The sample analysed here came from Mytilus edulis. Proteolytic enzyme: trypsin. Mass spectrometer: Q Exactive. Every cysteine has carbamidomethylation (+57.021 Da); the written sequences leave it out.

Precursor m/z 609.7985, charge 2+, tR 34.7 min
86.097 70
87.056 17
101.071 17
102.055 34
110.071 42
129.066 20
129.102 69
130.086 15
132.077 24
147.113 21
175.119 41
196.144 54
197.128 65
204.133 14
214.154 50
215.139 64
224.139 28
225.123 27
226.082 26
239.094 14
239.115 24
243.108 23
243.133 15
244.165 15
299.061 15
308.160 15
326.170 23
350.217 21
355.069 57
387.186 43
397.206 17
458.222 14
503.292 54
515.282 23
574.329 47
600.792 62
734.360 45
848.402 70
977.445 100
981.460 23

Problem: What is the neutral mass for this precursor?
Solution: Computed: 1217.582 Da. Method: (m/z − 1.00728) × 2.

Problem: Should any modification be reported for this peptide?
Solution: Negative.

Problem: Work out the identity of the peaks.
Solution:
y1 +R 175.12
y4 +SQI 503.29
y5 +A 574.33
y6 +C 734.36
y7 +N 848.40
y8 +E 977.45
b2-H2O 224.14
b2-NH3 225.12
a1 101.07
a2 214.15
p-H2O++ 600.79
int(LE-CO) 215.14
int(LE) 243.13
immonium L/I 86.10
immonium N 87.06
immonium E 102.06

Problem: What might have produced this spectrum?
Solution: QLENCASQIR
Reliability: confident